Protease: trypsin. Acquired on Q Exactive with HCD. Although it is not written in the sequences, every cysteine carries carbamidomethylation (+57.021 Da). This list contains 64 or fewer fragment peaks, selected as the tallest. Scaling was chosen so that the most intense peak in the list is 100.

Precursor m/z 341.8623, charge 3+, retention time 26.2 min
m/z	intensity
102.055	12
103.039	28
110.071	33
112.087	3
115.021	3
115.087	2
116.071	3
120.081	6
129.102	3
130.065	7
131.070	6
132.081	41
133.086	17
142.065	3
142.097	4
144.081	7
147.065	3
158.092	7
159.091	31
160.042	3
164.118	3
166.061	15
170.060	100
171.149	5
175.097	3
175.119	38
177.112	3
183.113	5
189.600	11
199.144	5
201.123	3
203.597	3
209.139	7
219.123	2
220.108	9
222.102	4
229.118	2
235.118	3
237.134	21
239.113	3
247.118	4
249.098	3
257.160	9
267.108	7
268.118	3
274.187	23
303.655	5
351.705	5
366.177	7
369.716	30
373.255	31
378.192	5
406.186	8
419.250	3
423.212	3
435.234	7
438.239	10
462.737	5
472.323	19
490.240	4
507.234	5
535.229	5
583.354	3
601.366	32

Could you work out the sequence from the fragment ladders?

The precursor at m/z 341.8623, charge 3+, has a neutral mass of 1022.565 Da.

Starting from water plus a proton (19.018), the y series reads from the C-terminus:
y1 175.119: +156.101 = R
y2 274.187: +99.068 = V
y3 373.255: +99.068 = V
y4 472.323: +99.068 = V
y5 601.366: +129.043 = E
Last y ion to whole peptide (MH+): 422.21 = unidentified residues

Result: [gap 422.21]EVVVR, incomplete where a mass is shown.

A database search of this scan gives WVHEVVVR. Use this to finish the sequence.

422.21: WVH, 422.207 by calculation
The whole peptide comes to 1022.566 Da, against 1022.565 measured.

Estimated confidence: 99%
Annotated peaks:
  175.119 y1
  274.187 y2
  373.255 y3
  472.323 y4
  601.366 y5
  369.716 y6^2+
  419.250 y7^2+
  423.212 b3
  158.092 y1-NH3
  257.160 y2-NH3
  583.354 y5-H2O
  366.177 internal VHE
  102.055 Imm-E
  110.071 Imm-H
  112.087 Imm-R-NH3
  159.091 Imm-W